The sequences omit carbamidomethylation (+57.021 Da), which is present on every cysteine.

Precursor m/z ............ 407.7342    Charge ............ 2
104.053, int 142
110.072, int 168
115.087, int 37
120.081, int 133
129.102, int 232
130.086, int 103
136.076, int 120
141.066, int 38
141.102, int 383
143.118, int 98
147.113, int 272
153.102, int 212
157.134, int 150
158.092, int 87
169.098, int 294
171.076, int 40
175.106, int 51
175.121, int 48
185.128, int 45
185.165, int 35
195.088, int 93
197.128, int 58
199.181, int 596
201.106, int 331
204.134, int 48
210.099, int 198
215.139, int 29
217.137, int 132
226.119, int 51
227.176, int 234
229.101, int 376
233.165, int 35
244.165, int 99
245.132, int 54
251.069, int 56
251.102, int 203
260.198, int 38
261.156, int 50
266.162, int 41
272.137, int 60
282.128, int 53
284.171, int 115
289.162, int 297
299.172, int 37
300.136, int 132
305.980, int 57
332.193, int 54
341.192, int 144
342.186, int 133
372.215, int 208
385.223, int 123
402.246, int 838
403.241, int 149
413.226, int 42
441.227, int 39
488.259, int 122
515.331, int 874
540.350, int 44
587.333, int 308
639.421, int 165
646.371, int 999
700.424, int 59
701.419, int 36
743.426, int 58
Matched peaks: y1 +R 175.12, y3 +GG 289.16, y4 +I 402.25, y5 +I 515.33, y6 +M 646.37, y7 +P 743.43, y7 2+ 372.22, b2 +AP 169.10, b3 +M 300.14, b4 +I 413.23, y1-NH3 158.09, y3-NH3 272.14, y4-NH3 385.22, b3-H2O 282.13, a2 141.10, II-CO internal 199.18, PM-CO internal 201.11, MI-CO internal 217.14, II internal 227.18, PM internal 229.10, MI internal 245.13, PMI internal 342.19, imm. M 104.05
Peptide call: APMIIGGR
Match probability: 0.99
Other candidates: none
PTMs: none | Monoisotopic mass: 813.4531 Da | Precursor error: +0.9 ppm | Cleavages seen: 6 of 7 | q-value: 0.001 | Source protein: Pyruvate:ferredoxin oxidoreductase (pfo, Q183B6) | Location: 354-361 | Organism: Clostridioides difficile | Measured neutral mass: 813.454 Da | Order not fixed by the main ion series: none

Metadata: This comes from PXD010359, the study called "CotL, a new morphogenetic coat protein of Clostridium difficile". The analysed material came from Clostridioides difficile 630. Spore protein pellets in 8 M urea/100 mM NH4HCO3, sonicated, reduced (TCEP), alkylated (iodoacetamide), digested with Lys-C then trypsin, C18 desalted; nLC-1000 coupled to Q Exactive HF, DDA. The sample: strain: 630; material: spores; extract: total spore proteins, urea 8 M. Digestion enzyme: trypsin. Mass spectrometer Q Exactive HF, fragmentation HCD.